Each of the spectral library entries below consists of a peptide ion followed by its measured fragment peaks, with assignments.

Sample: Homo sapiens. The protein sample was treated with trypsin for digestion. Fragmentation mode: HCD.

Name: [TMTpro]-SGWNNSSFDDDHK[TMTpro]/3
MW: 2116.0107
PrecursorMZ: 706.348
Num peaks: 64
110.071 634 imm H
120.081 321 imm F
159.091 193 imm W
169.133 117
175.118 131
186.087 118
197.128 100
230.170 164
233.181 115
253.092 97 internal-DH
271.176 89
286.162 72
294.694 294 y2 2+
304.180 78
305.215 333 whole tag
343.676 794
352.207 117 y3 2+
382.207 103
388.288 236
392.202 398
392.247 188 b1
427.738 307
434.257 212
441.736 345
449.268 337 b2
451.320 999 y1
467.228 98 y5 2+
470.246 333
478.760 459
520.278 220
534.275 921
540.768 90 y6 2+
571.316 181
588.380 407 y2
599.795 110
605.365 82
607.349 185 a3
635.342 352 b3
673.381 92
678.420 113
686.342 961
703.405 147 y3
749.390 481 b4
783.395 84
818.429 162 y4
820.413 427
846.393 135
854.472 95
863.435 188 b5
882.464 97
933.457 222 y5
939.485 119
950.460 136 b6
978.942 90
1037.497 106 b7
1080.529 76 y6
1167.566 76 y7
1249.593 77
1250.574 196
1251.575 253
1254.581 163 y8
1255.589 196 y8 iso1
1256.597 226 y8 iso2
1529.638 112 b11
Match probability: 90%

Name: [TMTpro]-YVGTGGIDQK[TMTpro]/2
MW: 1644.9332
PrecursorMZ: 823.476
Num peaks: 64
179.170 41
230.171 360
232.178 90
233.181 169
305.215 445 whole tag
339.166 39
388.289 120
440.284 407 a1
451.321 384 y1
465.246 178
468.279 999 b1
539.352 134 a2
550.334 51
561.370 73 y2-H2O
562.353 228 y2-NH3
567.347 494 b2
578.329 288
579.379 652 y2
618.269 76
624.368 218 b3
626.275 73
662.413 64
694.406 384 y3
697.314 41
697.421 95 a4
715.324 282
724.389 48
725.415 181 b4
782.438 129 b5
803.441 106
807.492 77 y4
814.469 47 precursor-H2O 2+
839.459 286 b6
864.514 112 y5
904.490 86
919.465 42
921.537 240 y6
924.567 81
932.483 217
952.543 189 b7
984.495 38
1018.534 37
1022.577 130 y7
1023.567 65
1067.569 522 b8
1079.601 421 y8
1167.626 41 a9
1178.669 296 y9
1195.627 128 b9
1213.636 70
1341.733 96
1413.777 39
1414.775 42
1416.787 85
1466.809 51
1467.789 74
1471.802 57
1472.811 58
1483.817 127
1484.806 379
1485.804 469
1488.814 303
1489.815 358
1490.818 378
Match probability: 99%

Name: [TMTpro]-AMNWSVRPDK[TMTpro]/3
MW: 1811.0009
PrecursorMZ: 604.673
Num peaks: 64
110.071 145
136.075 146
159.091 225 imm W
230.171 230
233.181 107
305.215 267 whole tag
332.203 72 y3 2+
348.258 73 a1
376.252 235 b1
388.288 138
451.320 465 y1
507.293 120 b2
566.346 89 y2
575.310 162 b7 2+
621.335 377 b3
663.399 503 y3
681.350 387 b9 2+
690.355 319
747.372 89
791.925 106
802.474 145 y4-NH3
807.413 100 b4
817.427 107
817.924 121
819.932 92
825.442 189
825.939 692
826.438 999
828.946 781
876.434 100 b5-H2O
894.445 153 b5
993.502 73
1199.566 69
1200.552 196
1201.553 238
1204.565 145
1205.567 202
1206.569 231
1218.569 86
1219.571 105
1223.579 99
1224.582 107
1419.696 73
1426.725 69
1427.721 91
1472.716 112
1473.706 160
1480.732 95
1483.733 91
1484.739 141
1487.736 259
1489.731 684
1491.731 665
1495.747 224
1497.754 439
1499.756 542
1501.764 731
1518.736 70
1519.727 87
1520.729 108
1525.755 87
1527.750 91
1529.756 109
1531.766 89
Match probability: 99%